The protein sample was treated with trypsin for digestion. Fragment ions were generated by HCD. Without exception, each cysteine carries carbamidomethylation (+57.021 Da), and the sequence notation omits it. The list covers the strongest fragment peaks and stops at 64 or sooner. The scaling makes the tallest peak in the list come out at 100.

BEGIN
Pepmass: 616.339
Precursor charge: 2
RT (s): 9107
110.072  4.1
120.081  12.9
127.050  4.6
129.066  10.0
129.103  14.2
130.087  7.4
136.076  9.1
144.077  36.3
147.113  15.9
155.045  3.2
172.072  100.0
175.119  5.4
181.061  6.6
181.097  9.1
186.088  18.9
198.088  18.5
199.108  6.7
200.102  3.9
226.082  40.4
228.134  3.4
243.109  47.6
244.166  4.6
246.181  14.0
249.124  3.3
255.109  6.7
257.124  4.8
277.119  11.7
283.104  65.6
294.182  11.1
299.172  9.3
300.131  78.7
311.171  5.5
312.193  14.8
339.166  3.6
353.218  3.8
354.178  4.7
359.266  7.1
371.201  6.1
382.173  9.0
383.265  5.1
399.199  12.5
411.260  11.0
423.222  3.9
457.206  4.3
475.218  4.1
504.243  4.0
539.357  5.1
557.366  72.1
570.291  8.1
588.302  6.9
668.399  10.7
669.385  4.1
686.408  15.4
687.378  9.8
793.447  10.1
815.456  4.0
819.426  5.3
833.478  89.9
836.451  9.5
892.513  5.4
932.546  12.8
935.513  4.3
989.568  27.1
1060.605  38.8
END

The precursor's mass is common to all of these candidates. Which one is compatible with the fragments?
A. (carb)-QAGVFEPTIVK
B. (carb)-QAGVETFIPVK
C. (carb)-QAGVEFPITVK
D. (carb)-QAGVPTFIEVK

A - (carb)-QAGVFEPTIVK. A count of matched b and y ions gives 13 for A, 10 for B, 11 for C and 10 for D.

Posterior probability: 99%
Ion assignments: y1 +K = 147.113, y2 +V = 246.181, y3 +I = 359.266, y5 +PT = 557.366, y6 +E = 686.408, y7 +F = 833.478, y8 +V = 932.546, y9 +G = 989.568, y10 +A = 1060.605, b1 +(carb)-Q = 172.072, b2 +A = 243.109, b3 +G = 300.131, b4 +V = 399.199, y1-H2O = 129.103, y1-NH3 = 130.087, y5-H2O = 539.357, y6-H2O = 668.399, y6-NH3 = 669.385, b2-NH3 = 226.082, b3-NH3 = 283.104, b4-NH3 = 382.173, a1 = 144.077, a4 = 371.201, int. AG = 129.066, int. PT-H2O = 181.097, int. PT = 199.108, int. AGV = 228.134, int. FE-CO = 249.124, int. FE = 277.119, int. PTI-H2O = 294.182, int. PTI = 312.193, int. PTIV = 411.260, int. FEPT = 475.218, Imm-F = 120.081